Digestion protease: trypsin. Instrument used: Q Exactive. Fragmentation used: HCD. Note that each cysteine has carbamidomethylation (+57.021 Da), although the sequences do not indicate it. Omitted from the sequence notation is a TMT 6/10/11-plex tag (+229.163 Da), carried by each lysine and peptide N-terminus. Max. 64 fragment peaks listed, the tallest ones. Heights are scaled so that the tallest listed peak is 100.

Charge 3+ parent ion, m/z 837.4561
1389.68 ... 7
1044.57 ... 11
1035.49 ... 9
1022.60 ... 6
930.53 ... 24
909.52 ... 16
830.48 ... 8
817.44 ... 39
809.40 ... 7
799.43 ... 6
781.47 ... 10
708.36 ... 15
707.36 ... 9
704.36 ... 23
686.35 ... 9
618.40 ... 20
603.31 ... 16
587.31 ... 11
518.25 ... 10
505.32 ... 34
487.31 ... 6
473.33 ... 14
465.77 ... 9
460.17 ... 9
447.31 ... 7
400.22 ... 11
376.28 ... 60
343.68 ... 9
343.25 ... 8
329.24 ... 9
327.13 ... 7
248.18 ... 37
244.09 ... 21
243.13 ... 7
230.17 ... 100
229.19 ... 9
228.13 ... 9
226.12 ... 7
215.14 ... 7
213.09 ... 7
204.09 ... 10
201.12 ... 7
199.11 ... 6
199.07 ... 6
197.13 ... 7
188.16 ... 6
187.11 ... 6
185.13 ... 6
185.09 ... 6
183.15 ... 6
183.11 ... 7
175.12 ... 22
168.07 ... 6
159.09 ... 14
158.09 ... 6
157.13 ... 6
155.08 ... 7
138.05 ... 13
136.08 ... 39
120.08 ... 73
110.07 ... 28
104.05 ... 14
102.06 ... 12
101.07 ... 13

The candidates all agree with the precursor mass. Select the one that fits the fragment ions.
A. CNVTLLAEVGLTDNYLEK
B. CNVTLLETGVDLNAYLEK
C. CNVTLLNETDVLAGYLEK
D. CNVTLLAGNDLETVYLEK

C.

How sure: secure, 99%
Marked peaks: 230.17 is whole tag, 376.28 is y(1), 817.44 is b(5), 136.08 is imm(Y), 505.32 is y(2), 930.53 is b(6), 704.36 is b(4), 618.40 is y(3), 909.52 is y(6), 603.31 is b(3), 102.06 is imm(E), 1044.57 is b(7), 781.47 is y(4), 460.17 is int(NETD), 686.35 is b(4)-H2O, 1389.68 is b(10), 799.43 is b(5)-H2O, 487.31 is y(2)-H2O, 1022.60 is y(7)